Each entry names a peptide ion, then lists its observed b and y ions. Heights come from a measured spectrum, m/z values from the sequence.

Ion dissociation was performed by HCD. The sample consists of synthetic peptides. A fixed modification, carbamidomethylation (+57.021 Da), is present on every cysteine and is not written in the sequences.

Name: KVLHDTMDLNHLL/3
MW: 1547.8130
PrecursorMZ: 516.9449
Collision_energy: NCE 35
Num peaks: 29
132.102 350 y1
228.171 91 b2
239.660 480 b4(2+)
245.186 610 y2
297.174 999 b5(2+)
305.190 39 y5(2+)
341.255 234 b3
347.698 830 b6(2+)
382.245 765 y3
413.218 104 b7(2+)
428.223 26 y7(2+)
470.731 713 b8(2+)
496.288 350 y4
527.273 376 b9(2+)
584.295 389 b10(2+)
604.790 182 y10(2+)
609.372 221 y5
652.824 246 b11(2+)
661.332 65 y11(2+)
694.388 182 b6
710.866 78 y12(2+)
724.399 519 y6
825.429 117 b7
855.439 221 y7
940.456 363 b8
956.487 91 y8
1053.540 195 b9
1071.514 104 y9
1167.583 298 b10

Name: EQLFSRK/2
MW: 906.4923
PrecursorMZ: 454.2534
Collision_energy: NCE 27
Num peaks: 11
147.113 170 y1
258.108 380 b2
269.161 40 y4(2+)
303.214 60 y2
325.703 210 y5(2+)
371.193 70 b3
389.732 120 y6(2+)
390.246 390 y3
537.314 879 y4
650.398 999 y5
761.394 140 b6

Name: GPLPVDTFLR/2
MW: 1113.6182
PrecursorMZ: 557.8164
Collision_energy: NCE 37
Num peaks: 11
155.081 799 b2
175.119 90 y1
268.166 50 b3
288.203 20 y2
424.237 120 y7(2+)
435.271 30 y3
536.319 320 y4
651.346 340 y5
750.414 220 y6
847.467 999 y7
960.551 90 y8

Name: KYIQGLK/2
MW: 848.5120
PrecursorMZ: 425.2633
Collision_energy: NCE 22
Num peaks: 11
147.113 130 y1
292.166 40 b2
317.218 70 y3
361.216 10 y6(2+)
405.250 20 b3
445.277 80 y4
533.308 10 b4
558.361 350 y5
590.330 30 b5
703.414 150 b6
721.424 999 y6

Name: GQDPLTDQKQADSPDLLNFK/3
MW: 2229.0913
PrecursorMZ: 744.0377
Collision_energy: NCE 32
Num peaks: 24
147.113 160 y1
186.087 999 b2
294.181 300 y2
301.114 639 b3
398.167 40 b4
408.224 480 y3
423.740 300 y7(2+)
521.308 310 y4
556.273 30 b10(2+)
634.392 410 y5
688.364 120 y12(2+)
749.419 120 y6
752.394 120 y13(2+)
809.907 150 y14(2+)
846.472 679 y7
860.431 300 y15(2+)
916.973 160 y16(2+)
933.504 559 y8
965.499 919 y17(2+)
1023.013 250 y18(2+)
1048.531 270 y9
1119.568 340 y10
1247.627 190 y11
1375.722 30 y12

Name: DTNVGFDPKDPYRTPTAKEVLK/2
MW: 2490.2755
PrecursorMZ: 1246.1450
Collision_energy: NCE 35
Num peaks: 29
147.113 70 y1
217.082 60 b2
260.197 80 y2
331.125 280 b3
359.265 90 y3
430.193 170 b4
487.215 90 b5
488.308 120 y4
616.403 50 y5
634.283 60 b6
687.440 30 y6
701.906 210 y12(2+)
749.310 70 b7
852.405 20 b15(2+)
871.994 999 y15(2+)
885.540 50 y8
929.507 30 y16(2+)
938.447 10 b17(2+)
974.458 30 b9
986.588 30 y9
1002.495 70 b18(2+)
1031.552 40 y18(2+)
1067.016 160 b19(2+)
1081.086 30 y19(2+)
1089.485 270 b10
1116.550 150 b20(2+)
1173.092 90 b21(2+)
1188.632 80 y21(2+)
1402.805 280 y12

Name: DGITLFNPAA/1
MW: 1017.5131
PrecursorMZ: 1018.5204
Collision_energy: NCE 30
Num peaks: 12
161.092 40 y2
258.145 999 y3
286.140 160 b3
372.188 390 y4
387.187 410 b4
500.271 210 b5
519.256 60 y5
632.340 20 y6
647.340 160 b6
733.388 70 y7
761.383 80 b7
858.436 20 b8

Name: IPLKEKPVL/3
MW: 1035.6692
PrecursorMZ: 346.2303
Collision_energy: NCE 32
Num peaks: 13
132.102 505 y1
211.144 539 b2
231.170 138 y2
324.228 23 b3
328.223 999 y3
357.231 126 y6(2+)
413.773 92 y7(2+)
456.318 482 y4
462.300 344 y8(2+)
581.366 23 b5
585.361 310 y5
713.456 964 y6
826.540 390 y7

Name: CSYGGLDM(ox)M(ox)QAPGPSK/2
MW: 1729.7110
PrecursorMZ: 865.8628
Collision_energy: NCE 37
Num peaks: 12
147.113 40 y1
234.145 60 y2
248.070 160 b2
331.198 230 y3
388.219 240 y4
411.133 80 b3
485.272 999 y5
556.309 180 y6
684.367 20 y7
831.403 30 y8
1093.465 20 y10
1320.592 10 y13

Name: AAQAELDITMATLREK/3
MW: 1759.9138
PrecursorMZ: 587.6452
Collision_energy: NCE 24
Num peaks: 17
143.081 130 b2
147.113 20 y1
271.140 130 b3
342.177 20 b4
471.220 20 b5
475.260 20 y8(2+)
531.802 50 y9(2+)
589.316 150 y10(2+)
645.858 220 y11(2+)
710.379 370 y12(2+)
717.425 40 y6
745.898 999 y13(2+)
809.927 500 y14(2+)
845.446 50 y15(2+)
848.466 30 y7
949.514 50 y8
1062.598 10 y9

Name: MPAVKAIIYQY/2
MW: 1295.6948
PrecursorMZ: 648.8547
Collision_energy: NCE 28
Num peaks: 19
182.081 739 y1
229.101 160 b2
300.138 280 b3
310.140 579 y2
399.206 190 b4
412.757 120 b8(2+)
473.203 290 y3
494.288 120 b9(2+)
527.301 120 b5
558.318 340 b10(2+)
583.334 290 y10(2+)
598.338 200 b6
711.422 619 b7
824.506 999 b8
898.503 210 y7
987.570 839 b9
997.572 150 y8
1115.628 350 b10
1165.662 320 y10

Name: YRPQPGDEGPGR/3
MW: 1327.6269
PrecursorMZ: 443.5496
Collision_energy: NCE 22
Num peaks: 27
165.100 90 y3(2+)
175.119 20 y1
193.611 60 y4(2+)
232.140 50 y2
258.132 30 y5(2+)
273.145 130 b4(2+)
315.646 40 y6(2+)
320.172 260 b2
321.672 150 b5(2+)
329.193 300 y3
350.182 330 b6(2+)
386.215 679 y4
392.683 889 y8(2+)
407.696 210 b7(2+)
472.217 200 b8(2+)
500.728 100 b9(2+)
505.239 130 y10(2+)
515.257 390 y5
545.283 999 b4
583.289 20 y11(2+)
630.284 400 y6
687.306 200 y7
699.357 100 b6
784.358 230 y8
814.384 130 b7
943.427 30 b8
1000.448 20 b9

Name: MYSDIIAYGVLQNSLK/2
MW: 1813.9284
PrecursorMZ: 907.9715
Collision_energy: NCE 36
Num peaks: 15
147.113 390 y1
260.197 110 y2
295.111 899 b2
347.229 280 y3
382.143 150 b3
461.272 779 y4
497.170 809 b4
589.330 500 y5
610.254 120 b5
702.414 619 y6
801.483 120 y7
858.504 999 y8
1021.568 689 y9
1092.605 809 y10
1205.689 430 y11